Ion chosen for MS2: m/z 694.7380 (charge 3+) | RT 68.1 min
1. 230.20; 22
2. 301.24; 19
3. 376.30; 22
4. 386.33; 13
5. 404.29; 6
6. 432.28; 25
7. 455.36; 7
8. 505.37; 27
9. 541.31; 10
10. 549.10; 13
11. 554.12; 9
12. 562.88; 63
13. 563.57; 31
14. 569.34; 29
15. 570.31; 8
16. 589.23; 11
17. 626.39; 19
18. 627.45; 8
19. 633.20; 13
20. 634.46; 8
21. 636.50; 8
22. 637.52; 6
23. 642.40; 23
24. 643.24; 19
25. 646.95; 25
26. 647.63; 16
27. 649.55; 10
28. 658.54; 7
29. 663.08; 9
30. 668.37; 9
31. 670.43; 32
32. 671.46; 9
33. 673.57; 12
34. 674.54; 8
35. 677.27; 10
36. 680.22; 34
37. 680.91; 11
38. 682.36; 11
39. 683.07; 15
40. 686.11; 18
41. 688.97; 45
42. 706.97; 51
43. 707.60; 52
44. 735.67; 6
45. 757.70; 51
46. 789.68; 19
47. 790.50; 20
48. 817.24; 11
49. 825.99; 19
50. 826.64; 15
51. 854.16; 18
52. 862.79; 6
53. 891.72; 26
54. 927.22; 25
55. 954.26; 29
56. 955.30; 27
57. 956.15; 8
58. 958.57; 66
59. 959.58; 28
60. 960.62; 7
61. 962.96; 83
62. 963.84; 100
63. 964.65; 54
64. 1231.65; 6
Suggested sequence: (tmt)-AMHTPK(tmt)PAVGEEK(tmt)
Estimated probability: 99%
Mods: a TMT 6/10/11-plex tag on the N-terminus, a TMT 6/10/11-plex tag on K6 and a TMT 6/10/11-plex tag on K13 | Calculated monoisotopic mass: 2081.1912 Da | Error: +0.5 ppm | Intensity explained: 47% | From protein: Proliferation marker protein Ki-67 (MKI67, P46013) | Position in protein: 1781-1793 | Order not shown by the fragments: P7-A8, V9-G10
Fragment ions: 301.24 (b1); 376.30 (y1); 404.29 (a2); 432.28 (b2); 505.37 (y2); 541.31 (a3); 562.88 (b6 2+); 569.34 (b3); 570.31 (b3 iso1); 634.46 (y3); 642.40 (a4); 646.95 (b8 2+); 649.55 (y8-H2O 2+); 658.54 (y8 2+); 670.43 (b4); 671.46 (b4 iso1); 688.97 (p-H2O 3+); 706.97 (y9 2+); 757.70 (y10 2+); 789.68 (b11 2+); 790.50 (y5); 825.99 (y11 2+); 854.16 (b12 2+); 891.72 (y12 2+); 958.57 (y7); 959.58 (y7 iso1)

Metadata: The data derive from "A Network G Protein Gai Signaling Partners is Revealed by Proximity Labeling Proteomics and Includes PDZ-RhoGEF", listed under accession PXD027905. The sample was prepared from Homo sapiens. Proteins were cut into peptides with trypsin. Fragmentation: CID; instrument: Orbitrap Fusion. The fragment scans are low resolution (about ±0.5 m/z).